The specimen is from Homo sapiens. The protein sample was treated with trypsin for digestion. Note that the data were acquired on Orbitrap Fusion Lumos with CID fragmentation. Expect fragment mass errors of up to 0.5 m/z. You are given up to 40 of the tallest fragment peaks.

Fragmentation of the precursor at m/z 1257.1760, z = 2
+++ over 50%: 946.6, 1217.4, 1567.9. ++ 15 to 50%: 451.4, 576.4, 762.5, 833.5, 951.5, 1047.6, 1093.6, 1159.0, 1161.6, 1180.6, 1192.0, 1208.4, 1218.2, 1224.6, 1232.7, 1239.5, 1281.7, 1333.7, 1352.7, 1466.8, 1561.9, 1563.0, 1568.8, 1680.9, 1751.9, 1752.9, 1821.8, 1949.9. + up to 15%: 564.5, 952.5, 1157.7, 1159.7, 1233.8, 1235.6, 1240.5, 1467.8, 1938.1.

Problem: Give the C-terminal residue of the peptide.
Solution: Residue: lysine (K).

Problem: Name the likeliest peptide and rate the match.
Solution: [TMTpro]-EAAWAITNATSGGSAEQIK[TMTpro]
Assignment confidence: secure, 99%

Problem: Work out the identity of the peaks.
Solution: 451.4: y1; 564.5: y2; 1093.6: y8; 1180.6: y9; 1281.7: y10; 1352.7: y11; 1466.8: y12; 1567.9: y13; 1680.9: y14; 1751.9: y15; 1938.1: y16; 576.4: b3; 762.5: b4; 833.5: b5; 946.6: b6; 1047.6: b7; 1161.6: b8; 1232.7: b9; 1333.7: b10; 1821.8: b16; 1949.9: b17; 1233.8: b9 isotope; 1467.8: y12 isotope; 1568.8: y13 isotope; 1752.9: y15 isotope

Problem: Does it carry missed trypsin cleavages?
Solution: The peptide contains none.

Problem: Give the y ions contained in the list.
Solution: y1, y2, y8, y9, y10, y11, y12, y13, y14, y15 and y16.

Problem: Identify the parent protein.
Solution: Importin subunit alpha-5 (KPNA1, P52294), residues 399 to 417.